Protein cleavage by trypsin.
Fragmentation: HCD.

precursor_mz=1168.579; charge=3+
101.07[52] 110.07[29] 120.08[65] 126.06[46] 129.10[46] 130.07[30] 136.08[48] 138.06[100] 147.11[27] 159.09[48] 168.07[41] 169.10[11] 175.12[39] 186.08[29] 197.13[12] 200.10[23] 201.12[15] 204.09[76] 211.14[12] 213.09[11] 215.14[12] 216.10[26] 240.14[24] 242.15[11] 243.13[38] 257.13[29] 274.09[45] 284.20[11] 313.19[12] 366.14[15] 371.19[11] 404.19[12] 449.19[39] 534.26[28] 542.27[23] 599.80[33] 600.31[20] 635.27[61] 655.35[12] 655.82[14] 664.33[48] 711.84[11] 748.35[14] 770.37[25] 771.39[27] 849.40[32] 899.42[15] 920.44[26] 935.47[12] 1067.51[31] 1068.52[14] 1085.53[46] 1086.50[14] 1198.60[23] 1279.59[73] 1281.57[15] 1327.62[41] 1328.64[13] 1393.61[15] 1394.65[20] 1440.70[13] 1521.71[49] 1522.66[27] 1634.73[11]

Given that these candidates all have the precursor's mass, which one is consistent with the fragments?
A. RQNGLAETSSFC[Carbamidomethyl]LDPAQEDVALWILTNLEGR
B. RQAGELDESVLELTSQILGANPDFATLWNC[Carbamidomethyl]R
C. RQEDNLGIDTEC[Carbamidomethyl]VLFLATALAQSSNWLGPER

Answer: B
Matched b and y ions per candidate: 1 for A, 23 for B and 1 for C.

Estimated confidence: near certain, 99%
Annotated peaks: y1 175.12, y3 449.19, y4 635.27, y5 748.35, y6 849.40, y7 920.44, y8 1067.51, y8^2 534.26, y10 1279.59, y11 1393.61, y13 1521.71, b5 542.27, b6 655.35, b7 770.37, b8 899.42, b10 1085.53, b11 1198.60, b11^2 599.80, b12 1327.62, b12^2 664.33, b13 1440.70, b14^2 771.39, b17^2 935.47, b12-NH3^2 655.82, LT-H2O internal 197.13, QA internal 200.10, PD internal 213.09, LT internal 215.14, SQ internal 216.10, QI internal 242.15, EL internal 243.13, QAG internal 257.13, ILG internal 284.20, AGEL internal 371.19, Imm-Q 101.07, Imm-F 120.08, Imm-W 159.09